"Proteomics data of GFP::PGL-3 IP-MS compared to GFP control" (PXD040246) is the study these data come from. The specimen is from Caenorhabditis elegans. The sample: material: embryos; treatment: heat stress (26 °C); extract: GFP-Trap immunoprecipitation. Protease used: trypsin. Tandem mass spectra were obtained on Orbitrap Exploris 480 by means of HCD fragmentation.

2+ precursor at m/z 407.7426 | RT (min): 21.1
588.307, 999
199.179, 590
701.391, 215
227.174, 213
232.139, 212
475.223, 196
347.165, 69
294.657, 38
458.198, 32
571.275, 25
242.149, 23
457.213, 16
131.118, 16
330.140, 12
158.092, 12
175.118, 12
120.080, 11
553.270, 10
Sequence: IILQDGR (prob. 0.99)
Mods: none; Precursor error: -0.3 ppm; Taxon: Caenorhabditis elegans; Stretches of unproven order: none
Assignments: 175.118 [y(1)], 232.139 [y(2)], 347.165 [y(3)], 475.223 [y(4)], 588.307 [y(5)], 294.657 [y(5)²⁺], 701.391 [y(6)], 227.174 [b(2)], 158.092 [y(1)-NH3], 330.140 [y(3)-NH3], 457.213 [y(4)-H2O], 458.198 [y(4)-NH3], 571.275 [y(5)-NH3], 199.179 [a(2)], 242.149 [int(LQ)]